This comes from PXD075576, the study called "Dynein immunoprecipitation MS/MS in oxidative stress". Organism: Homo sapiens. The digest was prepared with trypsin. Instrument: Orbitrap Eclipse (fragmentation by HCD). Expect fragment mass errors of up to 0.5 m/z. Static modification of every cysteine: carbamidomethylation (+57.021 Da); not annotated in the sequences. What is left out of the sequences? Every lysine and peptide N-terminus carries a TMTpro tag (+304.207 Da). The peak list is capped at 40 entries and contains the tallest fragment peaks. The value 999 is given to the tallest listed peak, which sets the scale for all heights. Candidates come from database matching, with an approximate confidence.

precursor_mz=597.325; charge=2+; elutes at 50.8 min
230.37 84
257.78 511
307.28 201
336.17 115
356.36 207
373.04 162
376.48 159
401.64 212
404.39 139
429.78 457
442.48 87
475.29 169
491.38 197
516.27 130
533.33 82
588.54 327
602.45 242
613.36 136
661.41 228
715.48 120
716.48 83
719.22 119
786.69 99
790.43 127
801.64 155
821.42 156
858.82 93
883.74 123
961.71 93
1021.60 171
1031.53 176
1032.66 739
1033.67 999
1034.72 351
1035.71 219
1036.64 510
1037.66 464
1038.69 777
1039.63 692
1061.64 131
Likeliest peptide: VAWCPTR (0.90)
Mods: only the fixed ones
Share of listed intensity explained: 13%
Cleavages seen: 4 of 6
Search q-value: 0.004
Organism: Homo sapiens
Fragment ions: b(1) 404.39 | b(2) 475.29 | y(4) 533.33 | precursor-18^2 588.54 | b(3) 661.41 | y(5) 719.22 | y(6) 790.43 | b(4) 821.42